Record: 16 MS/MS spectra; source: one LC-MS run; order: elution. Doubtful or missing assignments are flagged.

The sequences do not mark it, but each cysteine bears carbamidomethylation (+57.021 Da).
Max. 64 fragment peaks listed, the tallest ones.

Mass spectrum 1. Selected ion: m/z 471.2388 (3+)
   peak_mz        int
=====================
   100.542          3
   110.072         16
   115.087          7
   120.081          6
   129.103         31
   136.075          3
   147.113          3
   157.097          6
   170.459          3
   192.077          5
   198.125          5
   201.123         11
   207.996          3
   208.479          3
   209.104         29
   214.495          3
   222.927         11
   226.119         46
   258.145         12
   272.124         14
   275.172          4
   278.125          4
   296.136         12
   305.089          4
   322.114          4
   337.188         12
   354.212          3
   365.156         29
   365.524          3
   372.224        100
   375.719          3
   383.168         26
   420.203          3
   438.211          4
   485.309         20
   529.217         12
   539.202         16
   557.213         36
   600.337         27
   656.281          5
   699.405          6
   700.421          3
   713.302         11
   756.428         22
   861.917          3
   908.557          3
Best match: no reliable match
Measured neutral mass: 1410.695 Da

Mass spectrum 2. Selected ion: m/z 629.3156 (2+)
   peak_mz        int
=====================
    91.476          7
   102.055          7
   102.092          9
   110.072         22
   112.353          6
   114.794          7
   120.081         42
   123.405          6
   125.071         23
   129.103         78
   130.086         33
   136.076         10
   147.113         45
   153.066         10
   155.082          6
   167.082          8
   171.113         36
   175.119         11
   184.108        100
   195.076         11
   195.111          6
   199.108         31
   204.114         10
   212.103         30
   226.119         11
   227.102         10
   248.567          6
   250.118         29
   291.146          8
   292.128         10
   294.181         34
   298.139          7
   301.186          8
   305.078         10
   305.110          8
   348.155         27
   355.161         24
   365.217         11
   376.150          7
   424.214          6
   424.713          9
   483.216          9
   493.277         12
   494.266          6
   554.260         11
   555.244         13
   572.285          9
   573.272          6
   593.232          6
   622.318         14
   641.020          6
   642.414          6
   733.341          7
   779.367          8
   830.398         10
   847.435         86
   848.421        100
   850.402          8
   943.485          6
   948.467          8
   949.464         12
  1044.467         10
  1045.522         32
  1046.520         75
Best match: NPPTPQ[Deamidated]EQAFK
Confidence in the match: 95%
Modified residues: deamidation on Q6; Backbone bonds with an ion: 9 of 10; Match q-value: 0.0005; Source protein: NADP-dependent oxidoreductase domain-containing protein (SMACR_00518, A0A8S9A5I5); Measured neutral mass: 1256.617 Da
Ions assigned: {"y1": 147.113, "y2": 294.181, "y3": 365.217, "y4": 493.277, "y5": 622.318, "y7": 848.421, "y7 2+": 424.713, "y8": 949.464, "y9": 1046.520, "y10 2+": 572.285, "b2": 212.103, "y1-H2O": 129.103, "y1-NH3": 130.086, "y6-H2O": 733.341, "y7-H2O": 830.398, "b2-NH3": 195.076, "b3-H2O": 291.146, "b3-NH3": 292.128, "a2": 184.108, "int. PT-CO": 171.113, "int. PP": 195.111, "int. PT": 199.108, "int. PQ[Deamidated]": 227.102, "int. PQ[Deamidated]EQA": 555.244, "immonium E": 102.055, "immonium F": 120.081}

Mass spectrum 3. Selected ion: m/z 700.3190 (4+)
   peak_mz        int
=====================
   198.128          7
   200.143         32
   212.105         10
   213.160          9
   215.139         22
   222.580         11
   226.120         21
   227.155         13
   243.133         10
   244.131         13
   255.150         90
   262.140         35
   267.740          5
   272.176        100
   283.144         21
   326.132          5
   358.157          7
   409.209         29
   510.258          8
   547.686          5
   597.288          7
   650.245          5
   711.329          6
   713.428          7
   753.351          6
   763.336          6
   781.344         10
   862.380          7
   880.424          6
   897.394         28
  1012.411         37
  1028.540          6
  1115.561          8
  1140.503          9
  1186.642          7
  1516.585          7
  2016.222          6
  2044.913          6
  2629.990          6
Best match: WLEDQGHTLVTTCDKDGENSTFDK as its M+2 isotope
Confidence in the match: 85%
Other candidates: none of these [15%]
Modified residues: only the fixed ones; Backbone bonds with an ion: 8 of 23; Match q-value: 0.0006; Source protein: Formate dehydrogenase (SMACR_02657, A0A8S9A2M9); Measured neutral mass: 2797.247 Da (M+2 peak)
Ions assigned: {"y2": 262.140, "y3": 409.209, "y4": 510.258, "y5": 597.288, "y6": 711.329, "y8": 897.394, "y9": 1012.411, "y10": 1140.503, "y2-H2O": 244.131, "a2": 272.176, "int. LV": 213.160, "int. TL": 215.139, "int. LE": 243.133}

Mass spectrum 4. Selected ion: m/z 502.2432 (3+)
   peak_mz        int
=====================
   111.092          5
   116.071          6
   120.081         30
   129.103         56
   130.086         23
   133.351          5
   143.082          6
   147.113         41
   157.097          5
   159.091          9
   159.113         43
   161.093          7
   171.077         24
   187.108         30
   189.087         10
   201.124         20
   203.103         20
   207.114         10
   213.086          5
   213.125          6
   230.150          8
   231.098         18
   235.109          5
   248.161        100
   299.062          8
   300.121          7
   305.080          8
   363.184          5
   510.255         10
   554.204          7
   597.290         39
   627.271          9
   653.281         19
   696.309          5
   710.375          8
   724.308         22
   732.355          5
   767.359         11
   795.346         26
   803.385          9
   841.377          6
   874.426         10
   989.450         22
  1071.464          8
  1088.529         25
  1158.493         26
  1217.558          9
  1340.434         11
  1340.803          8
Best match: VSTEVDAALSFDTK + a sodium ion in place of a proton (+21.982 Da) (site open)
Confidence in the match: 90%
Source protein: Transaldolase (SMACR_05032, A0A8S9A325); Measured neutral mass: 1503.708 Da
Ions assigned: {"y1": 147.113, "y2": 248.161, "y3": 363.184, "y4": 510.255, "y5": 597.290, "y6": 710.375, "y9": 989.450, "y10": 1088.529, "y11": 1217.558, "b2": 187.108, "b6": 653.281, "b7": 724.308, "b8": 795.346, "y1-H2O": 129.103, "y1-NH3": 130.086, "y2-H2O": 230.150, "y2-NH3 2+": 116.071, "a2": 159.113, "a8": 767.359, "int. AA": 143.082, "int. ST-CO": 161.093, "int. ST-H2O": 171.077, "int. ST": 189.087, "int. LS": 201.124, "int. TE-CO": 203.103, "int. SF-CO": 207.114, "int. TE-H2O": 213.086, "int. TE": 231.098, "int. SF": 235.109, "immonium F": 120.081}

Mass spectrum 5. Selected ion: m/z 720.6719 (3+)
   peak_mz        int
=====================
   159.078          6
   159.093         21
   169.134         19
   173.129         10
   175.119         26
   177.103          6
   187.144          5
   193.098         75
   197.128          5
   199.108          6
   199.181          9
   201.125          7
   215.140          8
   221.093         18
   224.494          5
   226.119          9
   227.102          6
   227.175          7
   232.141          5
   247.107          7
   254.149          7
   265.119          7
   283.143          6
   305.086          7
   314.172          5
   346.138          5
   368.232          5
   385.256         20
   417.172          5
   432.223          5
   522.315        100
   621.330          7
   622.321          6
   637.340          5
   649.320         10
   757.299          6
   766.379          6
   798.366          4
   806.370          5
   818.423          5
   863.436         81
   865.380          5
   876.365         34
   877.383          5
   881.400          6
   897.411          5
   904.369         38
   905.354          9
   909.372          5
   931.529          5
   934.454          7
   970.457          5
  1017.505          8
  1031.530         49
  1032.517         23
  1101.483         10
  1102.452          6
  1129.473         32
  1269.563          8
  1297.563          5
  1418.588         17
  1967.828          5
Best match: GYGGDVWFPQPAPEDHPLR, carrying a sodium ion in place of a proton (+21.982 Da) at an undetermined site
Confidence in the match: 90%
Source protein: Formate dehydrogenase (SMACR_02657, A0A8S9A2M9); Measured neutral mass: 2158.994 Da
Ions assigned: {"y1": 175.119, "y3": 385.256, "y4": 522.315, "y5": 637.340, "y6": 766.379, "y7": 863.436, "y7 2+": 432.223, "y9": 1031.530, "y17 2+": 970.457, "b2": 221.093, "b7": 757.299, "b8": 904.369, "b10": 1129.473, "b12": 1297.563, "y3-NH3": 368.232, "a2": 193.098, "a8": 876.365, "a10": 1101.483, "a12": 1269.563, "int. PE-CO": 199.108, "int. PQ": 226.119, "int. PE": 227.102, "immonium W": 159.093}

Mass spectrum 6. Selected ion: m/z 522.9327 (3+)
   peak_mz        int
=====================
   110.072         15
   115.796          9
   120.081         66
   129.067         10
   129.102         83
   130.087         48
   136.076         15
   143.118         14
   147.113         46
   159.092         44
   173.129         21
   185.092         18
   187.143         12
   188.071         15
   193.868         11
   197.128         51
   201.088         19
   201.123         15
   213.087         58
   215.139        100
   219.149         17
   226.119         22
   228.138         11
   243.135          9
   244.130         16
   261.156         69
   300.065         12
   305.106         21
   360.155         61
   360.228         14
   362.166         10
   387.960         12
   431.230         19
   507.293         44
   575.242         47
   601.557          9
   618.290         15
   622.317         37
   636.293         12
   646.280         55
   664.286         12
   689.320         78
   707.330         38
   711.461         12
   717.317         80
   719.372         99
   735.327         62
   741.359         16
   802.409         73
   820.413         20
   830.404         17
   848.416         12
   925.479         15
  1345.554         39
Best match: ELAEQAALPDFVNK + a sodium ion in place of a proton (+21.982 Da) (site open)
Confidence in the match: 90%
Source protein: Citrate synthase (SMACR_05990, A0A8S8ZT26); Measured neutral mass: 1565.776 Da
Ions assigned: {"y1": 147.113, "y2": 261.156, "y3": 360.228, "y4": 507.293, "y5": 622.317, "y6": 719.372, "b2": 243.135, "b6": 664.286, "b7": 735.327, "b8": 848.416, "y1-H2O": 129.102, "y1-NH3": 130.087, "y2-NH3": 244.130, "b5-H2O": 575.242, "b6-H2O": 646.280, "b7-H2O": 717.317, "b8-H2O": 830.404, "a2": 215.139, "a6": 636.293, "a7": 707.330, "a8": 820.413, "int. PD-CO": 185.092, "int. PD": 213.087, "int. PDF": 360.155, "immonium F": 120.081}

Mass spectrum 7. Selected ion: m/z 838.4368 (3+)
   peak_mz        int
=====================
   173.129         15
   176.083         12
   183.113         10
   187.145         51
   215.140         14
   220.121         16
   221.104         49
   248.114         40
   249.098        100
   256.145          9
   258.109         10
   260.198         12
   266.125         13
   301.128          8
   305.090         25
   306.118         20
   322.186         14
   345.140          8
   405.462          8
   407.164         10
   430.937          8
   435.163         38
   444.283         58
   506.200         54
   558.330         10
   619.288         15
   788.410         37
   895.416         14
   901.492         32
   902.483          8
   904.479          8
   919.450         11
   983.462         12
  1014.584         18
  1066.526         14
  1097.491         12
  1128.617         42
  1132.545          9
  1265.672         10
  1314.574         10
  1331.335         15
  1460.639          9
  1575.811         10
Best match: QHGEAITTVFYHNLITENPSLK as its M+1 isotope
Confidence in the match: 90%
Modified residues: none; Backbone bonds with an ion: 10 of 21; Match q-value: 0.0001; Source protein: nitric oxide dioxygenase (SMACR_05696, A0A8S8ZP45); Measured neutral mass: 2512.289 Da (M+1 peak)
Ions assigned: {"y2": 260.198, "y4": 444.283, "y5": 558.330, "y7": 788.410, "y8": 901.492, "y9": 1014.584, "y10": 1128.617, "y11": 1265.672, "y13": 1575.811, "b2": 266.125, "b2-H2O": 248.114, "b2-NH3": 249.098, "b3-NH3": 306.118, "b4-NH3": 435.163, "b5-NH3": 506.200, "b6-NH3": 619.288, "b9-H2O": 919.450, "b10-H2O": 1066.526, "int. IT-CO": 187.145, "int. IT": 215.140, "int. GEA": 258.109, "int. YH": 301.128, "int. TEN": 345.140}

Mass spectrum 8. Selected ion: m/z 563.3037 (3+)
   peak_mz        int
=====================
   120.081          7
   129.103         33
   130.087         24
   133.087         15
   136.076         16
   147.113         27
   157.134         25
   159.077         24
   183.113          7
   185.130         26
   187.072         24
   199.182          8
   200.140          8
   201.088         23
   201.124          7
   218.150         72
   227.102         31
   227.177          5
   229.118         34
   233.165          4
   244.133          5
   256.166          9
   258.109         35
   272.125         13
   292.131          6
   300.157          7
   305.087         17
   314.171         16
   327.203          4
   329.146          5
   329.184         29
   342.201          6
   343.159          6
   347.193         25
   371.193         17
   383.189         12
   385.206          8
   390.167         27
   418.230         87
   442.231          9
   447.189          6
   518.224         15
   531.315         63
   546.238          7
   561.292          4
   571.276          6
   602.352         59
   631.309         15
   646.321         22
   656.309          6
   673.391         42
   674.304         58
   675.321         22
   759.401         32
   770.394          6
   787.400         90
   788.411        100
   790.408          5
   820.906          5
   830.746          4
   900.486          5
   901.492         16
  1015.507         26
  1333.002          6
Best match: [Formyl]-KPEYGALLDAAIAEAK
Confidence in the match: 70%
Other candidates: none of these [30%]
Measured neutral mass: 1686.889 Da
Ions assigned: {"y1": 147.113, "y2": 218.150, "y3": 347.193, "y4": 418.230, "y5": 531.315, "y6": 602.352, "y7": 673.391, "y8": 788.411, "y9": 901.492, "b3": 383.189, "b7": 787.400, "b8": 900.486, "b9": 1015.507, "y1-NH3": 130.087, "y2-H2O": 200.140, "y2-NH3": 201.124, "y3-H2O": 329.184, "b6-H2O": 656.309, "b6-NH3 2+": 329.146, "b8-NH3 2+": 442.231, "a1": 129.103, "a7": 759.401, "int. AL-CO": 157.134, "int. DA-CO": 159.077, "int. AL": 185.130, "int. DA": 187.072, "int. LL-CO": 199.182, "int. AE": 201.088, "int. PE": 227.102, "int. LL": 227.177, "int. LD": 229.118, "int. AAI": 256.166, "int. DAA": 258.109, "int. AEA": 272.125, "int. YGA": 292.131, "int. LDA": 300.157, "int. IAE": 314.171, "int. AAIA": 327.203, "int. LLD": 342.201, "int. LDAA": 371.193, "int. AIAE": 385.206, "int. PEY": 390.167, "int. PEYG": 447.189, "int. PEYGA": 518.224, "int. PEYGAL": 631.309, "immonium Y": 136.076}

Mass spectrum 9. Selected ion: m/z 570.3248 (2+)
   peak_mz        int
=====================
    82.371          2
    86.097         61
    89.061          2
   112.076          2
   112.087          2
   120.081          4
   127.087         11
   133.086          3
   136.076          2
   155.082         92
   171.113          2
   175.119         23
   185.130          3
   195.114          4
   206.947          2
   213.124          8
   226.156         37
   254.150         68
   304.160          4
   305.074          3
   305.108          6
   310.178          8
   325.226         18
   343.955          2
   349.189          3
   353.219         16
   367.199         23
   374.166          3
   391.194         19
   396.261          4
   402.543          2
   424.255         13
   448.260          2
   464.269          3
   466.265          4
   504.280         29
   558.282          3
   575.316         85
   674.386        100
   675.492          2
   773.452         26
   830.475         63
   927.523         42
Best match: [Formyl]-ALPGVVALSER
Confidence in the match: 85%
Other candidates: none of these [15%]
Modified residues: formylation on the N-terminus; Backbone bonds with an ion: 9 of 10; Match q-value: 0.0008; Source protein: Phosphoglycerate kinase (SMACR_03048, A0A8S8ZW14); Measured neutral mass: 1138.635 Da
Ions assigned: {"y1": 175.119, "y2": 304.160, "y3": 391.194, "y4": 504.280, "y5": 575.316, "y6": 674.386, "y7": 773.452, "y8": 830.475, "y9": 927.523, "y9 2+": 464.269, "b2": 213.124, "b3": 310.178, "b4": 367.199, "b5": 466.265, "y3-NH3": 374.166, "y5-NH3": 558.282, "b2-H2O": 195.114, "b4-H2O": 349.189, "b5-H2O": 448.260, "a2": 185.130, "int. PG-CO": 127.087, "int. PG": 155.082, "int. VA": 171.113, "int. PGV": 254.150, "int. PGVV": 353.219, "int. PGVVA": 424.255, "immonium L/I": 86.097, "immonium R-NH3": 112.087}

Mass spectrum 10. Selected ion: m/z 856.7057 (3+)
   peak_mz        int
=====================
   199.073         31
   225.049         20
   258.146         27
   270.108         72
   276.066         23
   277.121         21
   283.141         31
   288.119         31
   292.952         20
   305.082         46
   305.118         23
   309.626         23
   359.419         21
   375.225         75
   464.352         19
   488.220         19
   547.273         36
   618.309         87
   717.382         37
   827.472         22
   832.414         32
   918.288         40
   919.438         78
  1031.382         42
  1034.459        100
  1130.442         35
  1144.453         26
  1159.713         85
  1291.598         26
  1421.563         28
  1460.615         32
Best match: ASEFADCDIVFSGLDSDVAGDVEK with a sodium ion in place of a proton (+21.982 Da); the site is not settled
Confidence in the match: 90%
Source protein: Aspartate-semialdehyde dehydrogenase (SMACR_01246, A0A8S8ZET6); Measured neutral mass: 2567.095 Da
Ions assigned: {"y3": 375.225, "y5": 547.273, "y6": 618.309, "y7": 717.382, "y8": 832.414, "y9": 919.438, "y10": 1034.459, "y13": 1291.598, "b3": 288.119, "b8": 918.288, "b9": 1031.382, "b10": 1130.442, "b13": 1421.563, "y2-H2O": 258.146, "b3-H2O": 270.108, "b5-H2O": 488.220, "int. CD": 276.066}

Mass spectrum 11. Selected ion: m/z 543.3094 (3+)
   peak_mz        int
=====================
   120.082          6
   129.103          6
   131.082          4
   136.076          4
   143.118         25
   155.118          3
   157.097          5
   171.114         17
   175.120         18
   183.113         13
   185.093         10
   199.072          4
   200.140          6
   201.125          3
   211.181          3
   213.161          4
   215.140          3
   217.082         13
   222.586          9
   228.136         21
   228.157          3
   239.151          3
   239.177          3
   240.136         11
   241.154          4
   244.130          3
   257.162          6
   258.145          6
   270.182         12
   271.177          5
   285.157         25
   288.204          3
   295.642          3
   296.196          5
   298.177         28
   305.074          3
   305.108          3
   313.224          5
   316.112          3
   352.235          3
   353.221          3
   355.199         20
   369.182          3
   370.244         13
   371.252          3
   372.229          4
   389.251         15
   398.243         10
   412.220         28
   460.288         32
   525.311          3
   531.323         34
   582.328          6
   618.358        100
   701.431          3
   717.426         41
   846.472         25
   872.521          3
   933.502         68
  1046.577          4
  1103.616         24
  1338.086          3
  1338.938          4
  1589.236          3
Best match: [Formyl]-GVIGGIGLSEVSAATIR
Confidence in the match: 85%
Other candidates: none of these [15%]
Modified residues: formylation on the N-terminus; Backbone bonds with an ion: 15 of 16; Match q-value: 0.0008; Measured neutral mass: 1626.906 Da
Ions assigned: {"y1": 175.120, "y2": 288.204, "y3": 389.251, "y4": 460.288, "y5": 531.323, "y6": 618.358, "y7": 717.426, "y8": 846.472, "y9": 933.502, "y10": 1046.577, "y11": 1103.616, "b2": 185.093, "b3": 298.177, "b4": 355.199, "b5": 412.220, "b7": 582.328, "y2-NH3": 271.177, "y3-NH3": 372.229, "y5-H2O 2+": 257.162, "a2": 157.097, "a3": 270.182, "int. IG-CO": 143.118, "int. IG": 171.114, "int. LS-H2O": 183.113, "int. SE-H2O": 199.072, "int. LS": 201.125, "int. VI": 213.161, "int. TI": 215.140, "int. SE": 217.082, "int. IGG": 228.136, "int. GLS-H2O": 240.136, "int. AAT": 244.130, "int. GLS": 258.145, "int. GGIG": 285.157}

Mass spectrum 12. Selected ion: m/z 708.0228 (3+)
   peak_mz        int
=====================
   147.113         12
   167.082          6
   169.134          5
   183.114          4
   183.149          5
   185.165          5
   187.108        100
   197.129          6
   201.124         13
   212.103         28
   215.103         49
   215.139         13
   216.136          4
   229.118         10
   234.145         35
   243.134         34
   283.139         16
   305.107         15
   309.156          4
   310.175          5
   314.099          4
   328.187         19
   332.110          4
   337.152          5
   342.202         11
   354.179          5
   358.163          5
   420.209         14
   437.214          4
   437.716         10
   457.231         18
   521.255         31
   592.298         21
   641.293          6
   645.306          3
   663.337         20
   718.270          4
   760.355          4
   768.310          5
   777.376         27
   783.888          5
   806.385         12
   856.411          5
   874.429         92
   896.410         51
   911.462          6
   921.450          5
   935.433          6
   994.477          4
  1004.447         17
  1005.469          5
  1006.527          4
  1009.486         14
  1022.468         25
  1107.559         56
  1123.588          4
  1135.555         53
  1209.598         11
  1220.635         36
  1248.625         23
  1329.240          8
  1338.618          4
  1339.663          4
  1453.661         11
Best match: DVLEVLDESLIPNAATGESK plus a sodium ion in place of a proton (+21.982 Da), site not determined
Confidence in the match: 90%
Source protein: 14-3-3 domain-containing protein (SMACR_04577, A0A8S9A2I6); Measured neutral mass: 2121.047 Da
Ions assigned: {"y1": 147.113, "y2": 234.145, "y4": 420.209, "y5": 521.255, "y6": 592.298, "y7": 663.337, "y8": 777.376, "y9": 874.429, "y9 2+": 437.716, "y14": 1453.661, "y15 2+": 783.888, "b2": 215.103, "b3": 328.187, "b4": 457.231, "b7": 806.385, "b8": 935.433, "b9": 1022.468, "b10": 1135.555, "b11": 1248.625, "y2-H2O": 216.136, "y8-NH3": 760.355, "y9-H2O": 856.411, "b3-H2O": 310.175, "b9-H2O": 1004.447, "a2": 187.108, "a9": 994.477, "a10": 1107.559, "a11": 1220.635, "int. SL-H2O": 183.114, "int. SL": 201.124, "int. PN": 212.103, "int. LE-CO": 215.139, "int. EV": 229.118, "int. LE": 243.134, "int. PNA": 283.139, "int. VLE": 342.202, "int. PNAA": 354.179}

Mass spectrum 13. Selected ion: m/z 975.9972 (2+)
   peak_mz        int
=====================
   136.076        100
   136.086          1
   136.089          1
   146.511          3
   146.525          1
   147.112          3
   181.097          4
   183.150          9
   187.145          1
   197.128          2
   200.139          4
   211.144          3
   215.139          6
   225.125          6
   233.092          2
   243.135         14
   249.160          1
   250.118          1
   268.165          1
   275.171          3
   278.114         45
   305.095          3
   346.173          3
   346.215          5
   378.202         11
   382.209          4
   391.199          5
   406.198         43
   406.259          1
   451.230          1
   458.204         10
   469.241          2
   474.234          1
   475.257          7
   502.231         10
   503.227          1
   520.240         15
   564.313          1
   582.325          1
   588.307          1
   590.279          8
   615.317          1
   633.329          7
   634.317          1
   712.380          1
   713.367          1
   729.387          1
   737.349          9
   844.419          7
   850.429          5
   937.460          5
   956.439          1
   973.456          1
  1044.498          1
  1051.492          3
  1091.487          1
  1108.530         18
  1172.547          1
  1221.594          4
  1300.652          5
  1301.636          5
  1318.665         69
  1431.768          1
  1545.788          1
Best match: [Formyl]-TLYNIPIGNSLFDEAGAK
Confidence in the match: 90%
Modified residues: formylation on the N-terminus; Backbone bonds with an ion: 15 of 17; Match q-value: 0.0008; Source protein: Phosphoglycerate kinase (SMACR_03048, A0A8S8ZW14); Measured neutral mass: 1949.980 Da
Ions assigned: {"y1": 147.112, "y3": 275.171, "y4": 346.215, "y5": 475.257, "y6": 590.279, "y7": 737.349, "y8": 850.429, "y9": 937.460, "y9 2+": 469.241, "y10": 1051.492, "y11": 1108.530, "y12": 1221.594, "y13": 1318.665, "y14": 1431.768, "y15": 1545.788, "b2": 243.135, "b3": 406.198, "b4": 520.240, "b5": 633.329, "y2-H2O": 200.139, "y11-NH3": 1091.487, "y13-H2O": 1300.652, "y13-NH3": 1301.636, "b2-H2O": 225.125, "b4-H2O": 502.231, "b5-H2O": 615.317, "b6-H2O": 712.380, "a2": 215.139, "a3": 378.202, "int. IP-CO": 183.150, "int. IP": 211.144, "int. YN-CO": 250.118, "int. PIG": 268.165, "int. YN": 278.114, "int. PIGN": 382.209, "int. LYN": 391.199, "int. PIGNSL": 582.325, "immonium Y": 136.076}

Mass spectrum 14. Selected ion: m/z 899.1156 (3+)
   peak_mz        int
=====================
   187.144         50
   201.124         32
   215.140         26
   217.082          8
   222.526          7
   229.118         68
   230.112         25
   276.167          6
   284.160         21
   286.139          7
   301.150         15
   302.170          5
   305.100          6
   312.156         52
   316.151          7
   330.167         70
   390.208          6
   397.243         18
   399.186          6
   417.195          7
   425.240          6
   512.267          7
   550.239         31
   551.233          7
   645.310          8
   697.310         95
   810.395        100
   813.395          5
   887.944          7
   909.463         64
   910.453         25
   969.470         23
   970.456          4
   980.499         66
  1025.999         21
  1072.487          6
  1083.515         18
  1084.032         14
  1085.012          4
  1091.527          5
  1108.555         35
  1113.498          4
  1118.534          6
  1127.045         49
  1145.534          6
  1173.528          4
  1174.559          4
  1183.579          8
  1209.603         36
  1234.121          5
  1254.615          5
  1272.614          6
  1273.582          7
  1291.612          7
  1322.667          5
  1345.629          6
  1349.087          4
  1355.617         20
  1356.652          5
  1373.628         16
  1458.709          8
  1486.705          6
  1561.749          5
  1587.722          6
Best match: LDTLSDLYETVTITQAVIFCNTR, carrying a sodium ion in place of a proton (+21.982 Da) at an undetermined site
Confidence in the match: 90%
Source protein: ATP-dependent RNA helicase eIF4A (SMACR_00367, A0A8S8ZRD4); Measured neutral mass: 2694.325 Da
Ions assigned: {"y2": 276.167, "y3": 390.208, "y4": 550.239, "y5": 697.310, "y6": 810.395, "y7": 909.463, "y8": 980.499, "y9": 1108.555, "y10": 1209.603, "y11": 1322.667, "y15 2+": 887.944, "y16 2+": 969.470, "y17 2+": 1025.999, "y18 2+": 1083.515, "y19 2+": 1127.045, "y20 2+": 1183.579, "y21 2+": 1234.121, "y22 2+": 1291.612, "b2": 229.118, "b3": 330.167, "b6": 645.310, "b9": 1072.487, "b10": 1173.528, "b11": 1272.614, "b12": 1373.628, "b13": 1486.705, "y9-NH3": 1091.527, "y19-NH3 2+": 1118.534, "b3-H2O": 312.156, "b4-H2O": 425.240, "b5-H2O": 512.267, "b12-H2O": 1355.617, "a2": 201.124, "a3": 302.170, "a10": 1145.534, "int. TL-CO": 187.144, "int. TL": 215.140, "int. DT": 217.082, "int. TQ": 230.112, "int. TQA": 301.150, "int. LSD": 316.151, "int. DTLS": 417.195}

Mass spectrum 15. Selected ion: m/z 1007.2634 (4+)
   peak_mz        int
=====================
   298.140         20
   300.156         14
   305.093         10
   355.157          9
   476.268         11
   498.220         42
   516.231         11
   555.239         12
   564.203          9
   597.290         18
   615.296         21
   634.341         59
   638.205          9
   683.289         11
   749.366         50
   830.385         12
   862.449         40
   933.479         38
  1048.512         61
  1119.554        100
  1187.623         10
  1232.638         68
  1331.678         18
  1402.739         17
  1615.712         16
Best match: ESGLEVSQEQLDGWGLVALQGPEAEAVLADALDGTTDLK as its M+1 isotope
Confidence in the match: 85%
Other candidates: none of these [15%]
Modified residues: none; Backbone bonds with an ion: 13 of 38; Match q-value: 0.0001; Source protein: Aminomethyltransferase (SMACR_04291, A0A8S9A1M3); Measured neutral mass: 4025.024 Da (M+1 peak)
Ions assigned: {"y4": 476.268, "y6": 634.341, "y7": 749.366, "y8": 862.449, "y9": 933.479, "y10": 1048.512, "y11": 1119.554, "y12": 1232.638, "y14": 1402.739, "b5": 516.231, "b6": 615.296, "b8": 830.385, "b15": 1615.712, "b5-H2O": 498.220, "b6-H2O": 597.290, "int. PEA": 298.140, "int. GLE": 300.156, "int. GPEA": 355.157}

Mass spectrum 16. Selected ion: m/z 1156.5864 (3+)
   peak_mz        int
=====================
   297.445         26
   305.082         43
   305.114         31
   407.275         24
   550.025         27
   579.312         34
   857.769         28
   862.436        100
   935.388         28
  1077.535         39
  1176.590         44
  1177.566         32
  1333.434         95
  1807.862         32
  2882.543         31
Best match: DMSDSAQTVVNLGSGLIAGFAAAIVSQPADTMLSK as its M+2 isotope
Confidence in the match: 55%
Other candidates: none of these [45%]
Measured neutral mass: 3466.737 Da (M+2 peak)
Ions assigned: {"y5": 579.312, "y8": 862.436, "y10": 1077.535, "y11": 1176.590, "b9": 935.388}

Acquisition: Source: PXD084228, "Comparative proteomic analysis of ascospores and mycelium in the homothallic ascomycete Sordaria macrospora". Organism(s): Sordaria macrospora. The sample: genotype: wild type; medium: SWG medium. Proteolysis: trypsin. The mass spectrometer used was Q Exactive HF, with HCD as the fragmentation method.